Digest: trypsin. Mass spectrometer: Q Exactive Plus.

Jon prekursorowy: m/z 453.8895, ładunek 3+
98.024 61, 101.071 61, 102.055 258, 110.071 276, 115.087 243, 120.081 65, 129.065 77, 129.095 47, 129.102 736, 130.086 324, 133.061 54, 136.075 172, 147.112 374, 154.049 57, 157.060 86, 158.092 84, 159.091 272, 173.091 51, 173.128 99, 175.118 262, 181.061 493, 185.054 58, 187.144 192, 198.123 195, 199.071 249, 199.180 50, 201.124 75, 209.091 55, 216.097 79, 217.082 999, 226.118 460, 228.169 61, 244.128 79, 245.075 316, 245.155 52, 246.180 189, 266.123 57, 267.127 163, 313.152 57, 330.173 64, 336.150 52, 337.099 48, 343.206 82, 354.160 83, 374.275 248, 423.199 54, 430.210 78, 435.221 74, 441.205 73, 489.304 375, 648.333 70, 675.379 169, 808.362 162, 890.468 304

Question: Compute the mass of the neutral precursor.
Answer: It comes to 1358.647 Da, via (m/z − 1.00728) × 3.

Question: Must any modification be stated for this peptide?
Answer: Negative.

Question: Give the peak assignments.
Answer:
y1 +K 147.112
y2 +V 246.180
y3 +K 374.275
y4 +D 489.304
y4²⁺ 245.155
y5 +W 675.379
y7 +SQ 890.468
b2 +DE 245.075
y1-H2O 129.102
y1-NH3 130.086
y2-H2O 228.169
a2 217.082
internal PQS 313.152
internal WDK 430.210
internal PQSQ 441.205
imm Q 101.071
imm E 102.055
imm W 159.091

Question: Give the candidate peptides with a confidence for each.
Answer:
#1 DEPQSQWDKVK - 0.99

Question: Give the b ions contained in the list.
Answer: b2.

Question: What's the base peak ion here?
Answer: Ion a2 is the peak at m/z 217.082: the first 2 residues (DE), charge 1+, minus CO.

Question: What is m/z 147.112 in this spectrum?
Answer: The signal at m/z 147.112 corresponds to y1, namely the last residue (K), charge 1+.

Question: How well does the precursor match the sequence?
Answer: Calculated m/z 453.8895 implies an error of 0.0 ppm.